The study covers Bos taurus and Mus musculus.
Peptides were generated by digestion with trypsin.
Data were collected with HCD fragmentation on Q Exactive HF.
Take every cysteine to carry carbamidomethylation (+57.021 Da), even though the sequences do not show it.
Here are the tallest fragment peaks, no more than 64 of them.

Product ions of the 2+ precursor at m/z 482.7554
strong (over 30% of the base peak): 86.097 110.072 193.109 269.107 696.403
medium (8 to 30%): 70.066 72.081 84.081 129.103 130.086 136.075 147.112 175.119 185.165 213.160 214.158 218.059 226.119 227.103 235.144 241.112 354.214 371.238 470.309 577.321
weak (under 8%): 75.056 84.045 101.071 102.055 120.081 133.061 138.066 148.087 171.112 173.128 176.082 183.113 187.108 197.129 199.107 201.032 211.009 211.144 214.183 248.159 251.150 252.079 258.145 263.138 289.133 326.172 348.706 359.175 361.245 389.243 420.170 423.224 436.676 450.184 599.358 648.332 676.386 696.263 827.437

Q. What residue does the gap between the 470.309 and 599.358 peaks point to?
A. Taking the difference yields 129.049, in agreement with glutamate (E), residue mass 129.043.

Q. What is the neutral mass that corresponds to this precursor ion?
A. Taking the proton mass 1.00728 off the m/z and then multiplying by 2 gives 963.496 Da.

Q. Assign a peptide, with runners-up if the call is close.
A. HMPEVPVR, very high, 99%

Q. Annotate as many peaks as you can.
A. 175.12 [y1+], 371.24 [y3+], 470.31 [y4+], 599.36 [y5+], 696.40 [y6+], 348.71 [y6++], 827.44 [y7+], 269.11 [b2+], 354.21 [y3-NH3+], 241.11 [a2+], 326.17 [int PEV], 423.22 [int PEVP], 70.07 [immonium P], 72.08 [immonium V], 84.05 [immonium E-H2O], 102.06 [immonium E], 110.07 [immonium H]

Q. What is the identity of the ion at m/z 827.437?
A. That peak, m/z 827.437, is y7+: the last 7 residues (MPEVPVR), charge 1+.

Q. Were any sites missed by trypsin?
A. It has none.

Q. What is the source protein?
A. Retinal guanylyl cyclase 1 (GUCY2D, P55203, Bos taurus), residues 972 to 979; it is shared, with other genes numbering 3.